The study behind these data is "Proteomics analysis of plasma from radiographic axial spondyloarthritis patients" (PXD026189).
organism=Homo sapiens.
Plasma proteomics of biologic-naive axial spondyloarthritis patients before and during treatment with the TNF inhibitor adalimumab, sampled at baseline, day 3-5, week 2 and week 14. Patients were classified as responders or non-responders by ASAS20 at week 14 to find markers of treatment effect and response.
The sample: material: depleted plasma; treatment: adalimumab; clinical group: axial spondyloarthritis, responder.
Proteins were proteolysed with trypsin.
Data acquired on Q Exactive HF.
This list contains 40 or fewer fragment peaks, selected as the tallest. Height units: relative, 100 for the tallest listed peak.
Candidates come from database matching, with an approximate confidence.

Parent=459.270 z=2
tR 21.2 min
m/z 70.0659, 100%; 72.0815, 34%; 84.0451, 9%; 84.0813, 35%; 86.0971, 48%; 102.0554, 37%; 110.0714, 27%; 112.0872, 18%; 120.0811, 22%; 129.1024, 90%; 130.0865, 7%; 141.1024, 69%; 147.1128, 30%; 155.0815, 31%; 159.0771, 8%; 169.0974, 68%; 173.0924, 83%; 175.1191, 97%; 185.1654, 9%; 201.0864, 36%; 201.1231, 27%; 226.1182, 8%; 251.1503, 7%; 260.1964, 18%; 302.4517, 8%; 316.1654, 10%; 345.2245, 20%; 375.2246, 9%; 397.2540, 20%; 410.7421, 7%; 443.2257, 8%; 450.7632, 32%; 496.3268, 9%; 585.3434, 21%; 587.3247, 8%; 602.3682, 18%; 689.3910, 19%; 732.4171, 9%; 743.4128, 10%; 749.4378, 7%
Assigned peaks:
* 70.07 = P immonium
* 86.10 = L/I immonium
* 112.09 = R-NH3 immonium
* 120.08 = F immonium
* 141.10 = a2
* 159.08 = internal-SA
* 169.10 = b2
* 175.12 = y1
* 316.17 = b3
* 375.22 = y6^2
* 410.74 = y7^2
* 585.34 = y5-NH3
* 587.32 = b6
* 602.37 = y5
* 732.42 = y6-NH3
* 743.41 = b7
* 749.44 = y6
Putative peptide: PAFSAIRR
ID confidence: 0.95
Chemical formula: C41H68N14O10